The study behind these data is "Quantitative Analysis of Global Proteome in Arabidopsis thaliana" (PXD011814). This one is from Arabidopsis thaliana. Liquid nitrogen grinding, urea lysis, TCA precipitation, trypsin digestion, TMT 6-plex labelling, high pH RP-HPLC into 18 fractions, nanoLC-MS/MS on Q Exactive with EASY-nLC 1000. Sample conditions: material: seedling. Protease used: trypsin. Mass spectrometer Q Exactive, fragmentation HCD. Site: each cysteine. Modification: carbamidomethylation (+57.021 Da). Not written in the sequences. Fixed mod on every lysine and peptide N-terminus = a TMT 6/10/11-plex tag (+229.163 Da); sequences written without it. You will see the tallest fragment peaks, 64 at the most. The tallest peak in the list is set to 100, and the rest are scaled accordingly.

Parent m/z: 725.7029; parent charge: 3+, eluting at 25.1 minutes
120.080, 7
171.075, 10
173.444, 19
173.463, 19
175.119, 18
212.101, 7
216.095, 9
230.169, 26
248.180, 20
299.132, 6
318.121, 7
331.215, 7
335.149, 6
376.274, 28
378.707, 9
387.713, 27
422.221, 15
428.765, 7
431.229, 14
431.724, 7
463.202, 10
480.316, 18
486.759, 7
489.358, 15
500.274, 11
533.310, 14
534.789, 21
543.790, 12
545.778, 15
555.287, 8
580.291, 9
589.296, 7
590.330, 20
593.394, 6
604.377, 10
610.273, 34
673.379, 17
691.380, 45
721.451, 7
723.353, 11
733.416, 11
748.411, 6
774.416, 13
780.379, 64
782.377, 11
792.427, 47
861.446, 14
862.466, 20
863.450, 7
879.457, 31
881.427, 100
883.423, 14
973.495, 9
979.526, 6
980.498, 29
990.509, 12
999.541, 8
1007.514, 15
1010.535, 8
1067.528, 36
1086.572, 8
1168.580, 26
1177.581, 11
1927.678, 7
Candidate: TTTGTTSQTSVTGLFQCR
Confidence: very high
Calculated monoisotopic mass: 2174.0840 Da | Mass error: +1.3 ppm | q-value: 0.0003
Labelled peaks:
y1: 175.119
y2: 335.149
y3: 463.202
y4: 610.273
y5: 723.353
y6: 780.379
y7: 881.427
y8: 980.498
y9: 1067.528
y10: 1168.580
b1: 331.215
b3: 533.310
b4: 590.330
b5: 691.380
b6: 792.427
b7: 879.457
b8: 1007.514
y2-NH3: 318.121
b5-H2O: 673.379
b6-H2O: 774.416
b7-H2O: 861.446
b10-H2O: 1177.581
a8: 979.526
internal SQ: 216.095
imm. F: 120.080
tag ion: 230.169